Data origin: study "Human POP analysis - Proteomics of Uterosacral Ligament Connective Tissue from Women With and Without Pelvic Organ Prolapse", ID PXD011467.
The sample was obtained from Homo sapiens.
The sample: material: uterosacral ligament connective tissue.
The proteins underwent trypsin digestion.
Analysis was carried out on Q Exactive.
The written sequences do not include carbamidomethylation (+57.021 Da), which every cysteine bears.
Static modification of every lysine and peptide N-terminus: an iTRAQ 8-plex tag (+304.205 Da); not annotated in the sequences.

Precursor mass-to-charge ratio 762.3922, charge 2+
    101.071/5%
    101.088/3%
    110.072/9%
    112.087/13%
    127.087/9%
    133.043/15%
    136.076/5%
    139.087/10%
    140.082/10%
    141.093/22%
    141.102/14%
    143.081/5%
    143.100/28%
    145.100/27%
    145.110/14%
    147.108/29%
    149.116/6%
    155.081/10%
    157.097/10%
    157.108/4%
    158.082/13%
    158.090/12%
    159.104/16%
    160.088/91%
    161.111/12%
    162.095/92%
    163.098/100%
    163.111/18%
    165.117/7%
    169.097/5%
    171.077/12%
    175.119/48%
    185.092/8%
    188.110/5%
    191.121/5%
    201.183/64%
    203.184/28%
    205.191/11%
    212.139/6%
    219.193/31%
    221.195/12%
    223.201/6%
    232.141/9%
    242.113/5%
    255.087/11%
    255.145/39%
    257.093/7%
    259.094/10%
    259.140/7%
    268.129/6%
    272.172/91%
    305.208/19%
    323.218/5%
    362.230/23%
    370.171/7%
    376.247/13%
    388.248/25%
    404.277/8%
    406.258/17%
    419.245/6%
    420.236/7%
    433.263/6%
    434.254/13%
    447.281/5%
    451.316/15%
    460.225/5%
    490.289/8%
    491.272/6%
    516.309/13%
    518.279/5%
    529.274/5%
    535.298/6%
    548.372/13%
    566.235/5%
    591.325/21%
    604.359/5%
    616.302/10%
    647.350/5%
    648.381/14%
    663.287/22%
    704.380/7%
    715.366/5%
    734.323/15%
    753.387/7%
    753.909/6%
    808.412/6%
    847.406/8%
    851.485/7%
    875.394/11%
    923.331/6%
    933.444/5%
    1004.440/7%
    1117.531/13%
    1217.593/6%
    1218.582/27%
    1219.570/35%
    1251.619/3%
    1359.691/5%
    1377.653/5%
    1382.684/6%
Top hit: TEEGPDATFPR (90%)
Modified residues: only the fixed ones | Chemical formula: C59[13C]7H102N17[15N]O23 | Error: +8.4 ppm | Matched intensity: 17% | Cleavages seen: 6 of 10 | Species: Homo sapiens | Measured neutral mass: 1522.770 Da | Stretches of unproven order: E3-D6, A7-T8
Peak labels: {"y2": 272.17, "y1": 175.12, "y2-17": 255.15, "y5": 591.33, "b1": 406.26, "R-17 immonium": 112.09, "y1-17": 158.09, "p-18^2+": 753.39, "y3": 419.25, "b2": 535.30, "b6": 933.44, "y1-18": 157.11}